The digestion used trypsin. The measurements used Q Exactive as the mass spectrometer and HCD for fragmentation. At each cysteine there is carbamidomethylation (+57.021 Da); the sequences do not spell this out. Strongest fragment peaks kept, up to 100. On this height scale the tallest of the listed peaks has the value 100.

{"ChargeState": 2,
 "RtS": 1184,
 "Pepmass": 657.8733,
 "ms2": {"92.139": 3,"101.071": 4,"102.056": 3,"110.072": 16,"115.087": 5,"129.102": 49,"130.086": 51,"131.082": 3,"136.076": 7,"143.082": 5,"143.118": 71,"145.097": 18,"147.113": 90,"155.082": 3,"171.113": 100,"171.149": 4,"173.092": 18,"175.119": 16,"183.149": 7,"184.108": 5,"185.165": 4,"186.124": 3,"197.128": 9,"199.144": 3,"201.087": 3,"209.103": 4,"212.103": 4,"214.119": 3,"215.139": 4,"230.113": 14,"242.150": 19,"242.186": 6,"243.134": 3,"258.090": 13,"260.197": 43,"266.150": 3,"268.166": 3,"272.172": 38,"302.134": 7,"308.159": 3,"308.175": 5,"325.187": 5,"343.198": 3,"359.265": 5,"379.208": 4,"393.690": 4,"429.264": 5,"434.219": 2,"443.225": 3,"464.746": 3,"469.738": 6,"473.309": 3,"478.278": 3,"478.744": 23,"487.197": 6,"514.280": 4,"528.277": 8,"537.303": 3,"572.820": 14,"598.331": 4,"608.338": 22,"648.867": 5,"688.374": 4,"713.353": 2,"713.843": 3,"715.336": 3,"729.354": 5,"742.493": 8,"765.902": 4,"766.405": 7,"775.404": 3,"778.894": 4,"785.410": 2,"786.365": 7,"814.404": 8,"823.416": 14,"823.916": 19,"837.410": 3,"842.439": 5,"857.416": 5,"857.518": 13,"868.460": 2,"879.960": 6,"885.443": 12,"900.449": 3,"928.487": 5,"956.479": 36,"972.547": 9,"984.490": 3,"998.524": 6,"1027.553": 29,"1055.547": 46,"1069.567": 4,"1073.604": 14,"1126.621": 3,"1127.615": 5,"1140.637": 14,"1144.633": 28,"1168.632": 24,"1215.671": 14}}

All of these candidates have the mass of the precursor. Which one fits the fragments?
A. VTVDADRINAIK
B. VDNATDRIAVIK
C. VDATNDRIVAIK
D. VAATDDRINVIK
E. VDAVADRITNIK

D = VAATDDRINVIK. In terms of matched b and y ions, the counts are 7 for A, 12 for B, 9 for C, 24 for D and 7 for E.

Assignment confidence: confident
Assignments: 171.113: b2 | 147.113: y1 | 143.118: a2 | 130.086: y1-NH3 | 129.102: y1-H2O | 1055.547: b10 | 260.197: y2 | 956.479: b9 | 1027.553: a10 | 1144.633: y10 | 1168.632: b11 | 478.744: b9^2 | 608.338: y11^2 | 242.150: b3 | 173.092: internal AT | 145.097: internal AT-CO | 572.820: y10^2 | 1073.604: y9 | 1140.637: a11 | 1215.671: y11 | 857.518: y7 | 972.547: y8 | 528.277: b10^2 | 742.493: y6 | 469.738: b9-H2O^2 | 242.186: y2-H2O | 928.487: a9 | 429.264: y7^2 | 1127.615: y10-NH3 | 325.187: b4-H2O | 729.354: b7 | 842.439: b8 | 115.087: internal AA-CO | 143.082: internal AA | 359.265: y3 | 648.867: p-H2O^2 | 473.309: y4 | 343.198: b4 | 214.119: internal NV | 155.082: internal AT-H2O | 537.303: y9^2 | 1126.621: y10-H2O | 186.124: internal NV-CO